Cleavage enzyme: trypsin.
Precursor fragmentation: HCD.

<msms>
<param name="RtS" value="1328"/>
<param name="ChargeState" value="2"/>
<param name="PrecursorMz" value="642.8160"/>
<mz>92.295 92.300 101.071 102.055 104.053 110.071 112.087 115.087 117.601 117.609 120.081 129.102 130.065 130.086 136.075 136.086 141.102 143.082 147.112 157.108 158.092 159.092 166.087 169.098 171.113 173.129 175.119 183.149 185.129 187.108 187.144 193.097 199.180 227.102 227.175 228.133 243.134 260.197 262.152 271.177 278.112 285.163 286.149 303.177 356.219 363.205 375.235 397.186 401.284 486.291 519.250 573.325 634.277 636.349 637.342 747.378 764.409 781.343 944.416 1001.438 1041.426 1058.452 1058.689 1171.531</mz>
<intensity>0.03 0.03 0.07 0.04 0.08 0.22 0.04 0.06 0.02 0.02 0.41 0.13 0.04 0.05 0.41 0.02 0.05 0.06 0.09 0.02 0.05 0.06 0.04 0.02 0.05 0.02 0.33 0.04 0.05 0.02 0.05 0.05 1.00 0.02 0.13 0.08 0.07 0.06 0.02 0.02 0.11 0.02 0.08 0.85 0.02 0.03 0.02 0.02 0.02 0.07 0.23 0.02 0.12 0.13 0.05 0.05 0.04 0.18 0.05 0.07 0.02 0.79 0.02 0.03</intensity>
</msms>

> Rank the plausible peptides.
LIGGYFDTDQR
P(correct): 99%
Other candidates: nothing close

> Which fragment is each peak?
101.071,Q immonium
112.087,R-17 immonium
120.081,F immonium
136.075,Y immonium
157.108,y1-18
158.092,y1-17
171.113,internal IG
175.119,y1
199.180,a2
227.175,b2
228.133,internal IGG
278.112,internal GGY
286.149,y2-17
303.177,y2
519.250,y4
634.277,y5
781.343,y6
944.416,y7
1001.438,y8
1041.426,y9-17
1058.452,y9
1171.531,y10

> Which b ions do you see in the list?
b2.

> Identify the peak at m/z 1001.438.
Ion y8 is the peak at m/z 1001.438: the last 8 residues (GYFDTDQR), charge 1+.

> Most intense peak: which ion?
At m/z 199.180: a2, corresponding to the first 2 residues (LI), charge 1+, minus CO.